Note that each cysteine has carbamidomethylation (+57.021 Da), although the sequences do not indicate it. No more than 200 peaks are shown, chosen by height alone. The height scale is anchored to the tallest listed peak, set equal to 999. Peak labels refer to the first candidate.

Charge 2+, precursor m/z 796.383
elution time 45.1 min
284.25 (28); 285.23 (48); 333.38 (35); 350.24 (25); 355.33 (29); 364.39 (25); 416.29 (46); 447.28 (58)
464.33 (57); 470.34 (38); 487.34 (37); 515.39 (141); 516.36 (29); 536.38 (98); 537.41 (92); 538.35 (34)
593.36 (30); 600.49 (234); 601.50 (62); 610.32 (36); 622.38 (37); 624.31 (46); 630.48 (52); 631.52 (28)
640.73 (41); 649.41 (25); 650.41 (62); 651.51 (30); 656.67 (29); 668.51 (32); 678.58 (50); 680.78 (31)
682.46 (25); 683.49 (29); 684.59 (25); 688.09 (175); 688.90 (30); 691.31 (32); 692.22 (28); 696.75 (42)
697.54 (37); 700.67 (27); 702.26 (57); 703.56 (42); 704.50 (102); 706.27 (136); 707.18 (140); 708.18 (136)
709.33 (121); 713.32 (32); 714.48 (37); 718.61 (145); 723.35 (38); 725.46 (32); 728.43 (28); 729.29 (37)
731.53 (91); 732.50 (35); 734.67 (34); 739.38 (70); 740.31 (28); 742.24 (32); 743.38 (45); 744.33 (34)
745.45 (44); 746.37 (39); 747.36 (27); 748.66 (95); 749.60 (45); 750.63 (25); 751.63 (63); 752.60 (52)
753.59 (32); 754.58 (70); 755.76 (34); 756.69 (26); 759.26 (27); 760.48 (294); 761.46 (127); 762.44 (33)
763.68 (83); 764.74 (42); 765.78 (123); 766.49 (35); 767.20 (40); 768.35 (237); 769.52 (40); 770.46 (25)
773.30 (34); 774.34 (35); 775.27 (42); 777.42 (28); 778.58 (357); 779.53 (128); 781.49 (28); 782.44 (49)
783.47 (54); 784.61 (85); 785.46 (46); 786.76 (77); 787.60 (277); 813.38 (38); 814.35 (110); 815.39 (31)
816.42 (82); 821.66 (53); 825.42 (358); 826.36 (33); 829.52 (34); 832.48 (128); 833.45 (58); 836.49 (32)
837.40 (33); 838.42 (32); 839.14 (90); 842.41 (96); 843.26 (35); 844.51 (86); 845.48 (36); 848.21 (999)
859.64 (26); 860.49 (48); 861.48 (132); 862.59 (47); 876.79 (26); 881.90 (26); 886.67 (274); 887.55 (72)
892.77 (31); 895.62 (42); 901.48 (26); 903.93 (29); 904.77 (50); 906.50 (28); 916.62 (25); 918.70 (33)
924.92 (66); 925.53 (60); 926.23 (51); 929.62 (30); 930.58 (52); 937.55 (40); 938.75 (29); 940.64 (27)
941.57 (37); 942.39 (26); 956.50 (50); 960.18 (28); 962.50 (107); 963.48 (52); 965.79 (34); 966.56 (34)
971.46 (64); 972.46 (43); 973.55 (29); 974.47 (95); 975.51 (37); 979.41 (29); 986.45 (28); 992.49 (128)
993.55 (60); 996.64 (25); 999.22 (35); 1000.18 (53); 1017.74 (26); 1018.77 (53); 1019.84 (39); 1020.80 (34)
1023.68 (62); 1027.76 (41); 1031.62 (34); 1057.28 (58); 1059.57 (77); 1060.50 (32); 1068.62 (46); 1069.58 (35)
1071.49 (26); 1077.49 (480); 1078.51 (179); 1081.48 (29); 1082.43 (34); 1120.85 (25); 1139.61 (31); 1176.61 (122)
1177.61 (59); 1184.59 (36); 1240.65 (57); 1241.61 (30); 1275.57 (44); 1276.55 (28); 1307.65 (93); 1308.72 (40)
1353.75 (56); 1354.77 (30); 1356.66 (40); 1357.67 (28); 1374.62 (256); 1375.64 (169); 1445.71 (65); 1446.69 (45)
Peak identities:
- 600.49: y5
- 760.48: y6 +C
- 861.48: y7 +T
- 962.50: y8 +T
- 1077.49: y9 +D
- 1176.61: y10 +V
- 1307.65: y11 +M
- 718.61: y12 2+ +Q
- 285.23: b3 +GVQ
- 416.29: b4 +M
- 515.39: b5 +V
- 731.53: b7 +DT
- 832.48: b8 +T
- 992.49: b9 +C
- 1275.57: b11 +PW
- 1374.62: b12 +V
- 1445.71: b13 +A
- 844.51: y7-NH3
- 1059.57: y9-H2O
- 814.35: b8-H2O
- 974.47: b9-H2O
- 1071.49: b10-H2O
- 1356.66: b12-H2O
- 487.34: a5
- 787.60: p-H2O 2+
- 516.36: b5 isotope
- 601.50: y5 isotope
- 732.50: b7 isotope
- 761.46: y6 isotope
- 833.45: b8 isotope
- 845.48: y7-NH3 isotope
- 862.59: y7 isotope
- 963.48: y8 isotope
- 993.55: b9 isotope
- 1078.51: y9 isotope
- 1177.61: y10 isotope
- 1276.55: b11 isotope
- 1308.72: y11 isotope
- 1375.64: b12 isotope
- 1446.69: b13 isotope
Assignment: GVQMVDTTCPWVAK (0.99)
Mods: only the fixed ones; Molecular formula: C69H110N18O21S2; Theoretical neutral mass: 1590.7534 Da; Cleavages seen: 11 of 13; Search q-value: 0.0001; Source protein: 4-hydroxy-3-methylbut-2-enyl diphosphate reductase (CHLRE_08g372950v5, A8JEV9); Residues: 193-206

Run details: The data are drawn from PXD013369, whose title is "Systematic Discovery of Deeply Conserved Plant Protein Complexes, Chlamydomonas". The specimen is from Chlamydomonas reinhardtii. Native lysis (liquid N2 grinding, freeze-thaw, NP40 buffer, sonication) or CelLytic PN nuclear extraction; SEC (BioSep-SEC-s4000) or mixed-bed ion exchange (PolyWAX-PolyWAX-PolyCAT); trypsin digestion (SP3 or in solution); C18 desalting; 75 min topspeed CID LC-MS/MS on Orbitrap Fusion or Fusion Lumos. Experimental condition: run type: fraction series; material: whole cells; fraction: 50. Digest: trypsin. The peptide ions were fragmented by CID. The fragment scans are low resolution (about ±0.5 m/z).